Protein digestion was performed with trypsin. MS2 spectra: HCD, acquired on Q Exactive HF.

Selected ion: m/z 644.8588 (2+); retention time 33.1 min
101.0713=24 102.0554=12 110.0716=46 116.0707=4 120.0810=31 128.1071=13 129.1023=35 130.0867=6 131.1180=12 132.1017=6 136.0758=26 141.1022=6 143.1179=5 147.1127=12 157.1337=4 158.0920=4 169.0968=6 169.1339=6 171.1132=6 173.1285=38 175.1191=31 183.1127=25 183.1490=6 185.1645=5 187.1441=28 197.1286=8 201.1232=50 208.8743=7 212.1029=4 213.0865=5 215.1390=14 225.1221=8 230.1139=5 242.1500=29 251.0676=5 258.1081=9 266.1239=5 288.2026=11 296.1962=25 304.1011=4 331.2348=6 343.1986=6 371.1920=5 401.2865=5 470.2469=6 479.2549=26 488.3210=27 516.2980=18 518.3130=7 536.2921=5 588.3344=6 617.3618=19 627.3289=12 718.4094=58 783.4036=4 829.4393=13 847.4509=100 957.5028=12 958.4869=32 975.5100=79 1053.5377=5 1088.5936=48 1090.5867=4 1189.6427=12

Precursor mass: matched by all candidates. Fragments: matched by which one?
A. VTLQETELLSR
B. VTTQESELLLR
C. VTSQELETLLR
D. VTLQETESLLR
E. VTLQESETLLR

D
Matching the b and y ions to the spectrum gives 9 for A, 6 for B, 6 for C, 11 for D and 9 for E.

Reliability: 99%
Marked peaks: 101.0713 immonium Q, 102.0554 immonium E, 158.0920 y1-NH3, 173.1285 a2, 175.1191 y1, 183.1127 b2-H2O, 187.1441 int(TL-CO), 197.1286 int(TL-H2O), 201.1232 b2, 215.1390 int(TL), 230.1139 int(QE-CO), 242.1500 int(LQ), 258.1081 int(QE), 288.2026 y2, 296.1962 b3-H2O, 343.1986 int(TLQ), 371.1920 int(LQE), 401.2865 y3, 479.2549 y8-H2O++, 488.3210 y4, 536.2921 y9-NH3++, 617.3618 y5, 718.4094 y6, 829.4393 y7-H2O, 847.4509 y7, 957.5028 y8-H2O, 958.4869 y8-NH3, 975.5100 y8, 1088.5936 y9, 1189.6427 y10